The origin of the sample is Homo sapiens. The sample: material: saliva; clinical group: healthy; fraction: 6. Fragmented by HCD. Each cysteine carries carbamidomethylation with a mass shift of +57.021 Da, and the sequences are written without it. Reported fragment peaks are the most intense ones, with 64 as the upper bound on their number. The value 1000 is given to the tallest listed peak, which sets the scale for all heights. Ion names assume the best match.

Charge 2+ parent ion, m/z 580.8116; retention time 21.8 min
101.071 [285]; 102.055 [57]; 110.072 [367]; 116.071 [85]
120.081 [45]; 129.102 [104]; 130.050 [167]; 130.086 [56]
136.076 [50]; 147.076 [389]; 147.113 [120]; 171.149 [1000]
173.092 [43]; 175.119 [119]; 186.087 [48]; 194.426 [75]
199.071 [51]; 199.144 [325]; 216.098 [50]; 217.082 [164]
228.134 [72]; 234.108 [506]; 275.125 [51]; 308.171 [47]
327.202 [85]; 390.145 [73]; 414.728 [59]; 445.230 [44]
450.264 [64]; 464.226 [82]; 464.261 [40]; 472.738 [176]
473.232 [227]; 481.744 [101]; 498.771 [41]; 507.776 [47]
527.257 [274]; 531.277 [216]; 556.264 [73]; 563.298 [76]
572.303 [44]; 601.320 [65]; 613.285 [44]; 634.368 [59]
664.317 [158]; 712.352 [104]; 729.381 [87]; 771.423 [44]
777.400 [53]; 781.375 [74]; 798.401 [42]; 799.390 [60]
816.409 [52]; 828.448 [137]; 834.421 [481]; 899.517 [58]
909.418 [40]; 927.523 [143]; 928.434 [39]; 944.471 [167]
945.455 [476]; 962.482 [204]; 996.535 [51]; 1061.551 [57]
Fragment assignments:
171.149 → a2
234.108 → y2
834.421 → y8
945.455 → y9-NH3
147.076 → y1
110.072 → imm(H)
199.144 → b2
101.071 → imm(Q)
527.257 → y5
473.232 → y9-NH3^2
531.277 → y10^2
962.482 → y9
472.738 → y9-H2O^2
944.471 → y9-H2O
130.050 → y1-NH3
217.082 → y2-NH3
664.317 → y6
927.523 → b9
828.448 → b8
481.744 → y9^2
327.202 → b3
228.134 → int(VQ)
414.728 → b8^2
634.368 → b6
899.517 → a9
1061.551 → y10
777.400 → y7
816.409 → y8-H2O
996.535 → b10-H2O
275.125 → int(HH)
216.098 → y2-H2O
186.087 → int(QG)
507.776 → b10^2
308.171 → int(GLH)
445.230 → int(GLHH)
572.303 → p-NH3^2
771.423 → b7
498.771 → b10-H2O^2
464.261 → b9^2
Candidate: VVQGLHHGVSQ
Conf.: near certain
Monoisotopic mass: 1159.6098 Da; Precursor mass error: -1.0 ppm; Share of listed intensity explained: 80%; Protein: Suprabasin (SBSN, Q6UWP8); Protein's organism: Homo sapiens; Observed mass: 1159.609 Da